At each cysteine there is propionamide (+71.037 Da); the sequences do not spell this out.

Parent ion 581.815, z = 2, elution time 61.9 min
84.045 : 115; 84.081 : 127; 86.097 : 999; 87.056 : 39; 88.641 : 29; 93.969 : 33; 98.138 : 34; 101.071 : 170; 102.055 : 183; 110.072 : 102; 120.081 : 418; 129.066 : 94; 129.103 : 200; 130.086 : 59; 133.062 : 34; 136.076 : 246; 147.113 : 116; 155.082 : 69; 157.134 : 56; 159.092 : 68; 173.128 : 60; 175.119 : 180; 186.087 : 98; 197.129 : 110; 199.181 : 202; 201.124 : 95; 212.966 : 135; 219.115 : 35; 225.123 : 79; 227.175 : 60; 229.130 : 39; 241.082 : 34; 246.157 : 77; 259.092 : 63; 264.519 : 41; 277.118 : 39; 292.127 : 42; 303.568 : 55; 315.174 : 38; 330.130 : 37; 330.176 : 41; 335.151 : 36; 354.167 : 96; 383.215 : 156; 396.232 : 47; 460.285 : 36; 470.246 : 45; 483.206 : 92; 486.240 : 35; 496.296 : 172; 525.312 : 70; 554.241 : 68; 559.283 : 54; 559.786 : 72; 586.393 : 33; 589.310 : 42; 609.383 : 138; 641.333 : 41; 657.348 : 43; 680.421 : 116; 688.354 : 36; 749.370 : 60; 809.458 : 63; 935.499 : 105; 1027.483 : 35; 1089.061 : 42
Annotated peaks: 175.12 -> y1 +R, 246.16 -> y2 +A, 383.22 -> y3 +H, 496.30 -> y4 +L, 609.38 -> y5 +L, 680.42 -> y6 +A, 809.46 -> y7 +E, 225.12 -> b2 +[Gln->pyro-Glu]-QL, 354.17 -> b3 +E, 483.21 -> b4 +E, 554.24 -> b5 +A, 229.13 -> y2-NH3, 396.23 -> y7-H2O++, 486.24 -> b9-NH3++, 84.05 -> a1, 197.13 -> a2, 199.18 -> int. LL-CO, 227.18 -> int. LL, 241.08 -> int. EE-H2O, 259.09 -> int. EE, 330.13 -> int. EEA, 86.10 -> imm(L/I), 101.07 -> imm(Q), 102.06 -> imm(E), 110.07 -> imm(H)
Call: [Gln->pyro-Glu]-QLEEALLHAR 99%
Molecular formula: C51H83N15O16
Explained intensity: 53%
Backbone bonds with an ion: 8 of 9
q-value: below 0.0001
Protein's organism: Bos taurus

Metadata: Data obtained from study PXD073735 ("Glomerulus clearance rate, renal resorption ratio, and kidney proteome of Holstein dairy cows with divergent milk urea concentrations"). In terms of species, the sample is from Bos taurus. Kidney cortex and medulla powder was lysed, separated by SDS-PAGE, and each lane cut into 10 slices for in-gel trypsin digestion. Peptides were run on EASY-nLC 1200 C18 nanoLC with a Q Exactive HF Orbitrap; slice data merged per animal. Cleavage enzyme: trypsin. The peptides were measured on Q Exactive HF.